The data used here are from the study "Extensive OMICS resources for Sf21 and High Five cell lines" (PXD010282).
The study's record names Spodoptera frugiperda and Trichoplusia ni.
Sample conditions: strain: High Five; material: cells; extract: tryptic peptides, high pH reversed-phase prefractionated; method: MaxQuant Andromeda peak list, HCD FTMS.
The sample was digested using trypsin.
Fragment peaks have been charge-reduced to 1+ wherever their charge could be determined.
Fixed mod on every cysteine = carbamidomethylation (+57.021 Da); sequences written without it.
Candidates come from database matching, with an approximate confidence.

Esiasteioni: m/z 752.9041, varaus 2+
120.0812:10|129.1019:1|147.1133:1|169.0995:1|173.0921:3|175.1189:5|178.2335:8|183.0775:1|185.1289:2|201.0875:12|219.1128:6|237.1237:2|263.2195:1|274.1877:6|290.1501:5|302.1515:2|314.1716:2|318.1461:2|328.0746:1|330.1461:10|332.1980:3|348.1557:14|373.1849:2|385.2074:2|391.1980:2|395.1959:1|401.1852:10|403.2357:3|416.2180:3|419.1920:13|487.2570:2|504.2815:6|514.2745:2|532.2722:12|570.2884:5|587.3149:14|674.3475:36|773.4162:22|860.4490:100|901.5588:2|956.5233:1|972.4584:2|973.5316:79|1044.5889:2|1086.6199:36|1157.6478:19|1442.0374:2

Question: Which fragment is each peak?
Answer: 175.1189 is y1, 274.1877 is y2, 587.3149 is y5, 674.3475 is y6, 773.4162 is y7, 860.4490 is y8, 973.5316 is y9, 1086.6199 is y10, 1157.6478 is y11, 201.0875 is b2, 348.1557 is b3, 419.1920 is b4, 532.2722 is b5, 570.2884 is y5-NH3, 183.0775 is b2-H2O, 330.1461 is b3-H2O, 401.1852 is b4-H2O, 173.0921 is a2, 391.1980 is a4, 504.2815 is a5, 185.1289 is AL internal, 219.1128 is AF internal, 290.1501 is AFA internal, 332.1980 is FAL internal, 403.2357 is AFAL internal, 120.0812 is imm. F

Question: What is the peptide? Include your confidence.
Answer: EAFALISVSPSEVR
Confidence: very strong, 99%

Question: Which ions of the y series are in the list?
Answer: y1, y2, y5, y6, y7, y8, y9, y10 and y11.